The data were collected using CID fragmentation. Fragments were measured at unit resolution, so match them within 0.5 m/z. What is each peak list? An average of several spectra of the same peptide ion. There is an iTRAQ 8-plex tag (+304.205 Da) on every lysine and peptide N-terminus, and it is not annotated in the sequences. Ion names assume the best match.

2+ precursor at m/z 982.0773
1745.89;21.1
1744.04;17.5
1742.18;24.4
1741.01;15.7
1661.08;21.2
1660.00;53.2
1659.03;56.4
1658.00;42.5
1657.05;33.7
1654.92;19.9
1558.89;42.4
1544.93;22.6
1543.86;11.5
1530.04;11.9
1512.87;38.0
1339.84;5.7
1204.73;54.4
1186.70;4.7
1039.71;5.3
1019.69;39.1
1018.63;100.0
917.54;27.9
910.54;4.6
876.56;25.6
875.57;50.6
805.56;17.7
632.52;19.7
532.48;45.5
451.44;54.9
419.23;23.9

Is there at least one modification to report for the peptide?
None.

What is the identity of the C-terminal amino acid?
Residue: lysine (K).

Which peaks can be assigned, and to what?
ion	m/z
b1	419.23
y1	451.44
b2	532.48
y4-NH3	805.56
a5	917.54
y6	1018.63
y6 isotope	1019.69
y7-H2O	1186.70
y7	1204.73
b10	1512.87
y10	1544.93

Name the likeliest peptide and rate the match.
NLVQWPVEEIK
Confidence in the match: confident

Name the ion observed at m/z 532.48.
m/z 532.48, ion b2, the first 2 residues (NL), charge 1+.

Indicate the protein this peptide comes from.
Acid beta-fructofuranosidase 3, vacuolar (BFRUCT3, Q43348), residues 425 to 435; it is shared, with other genes numbering 1.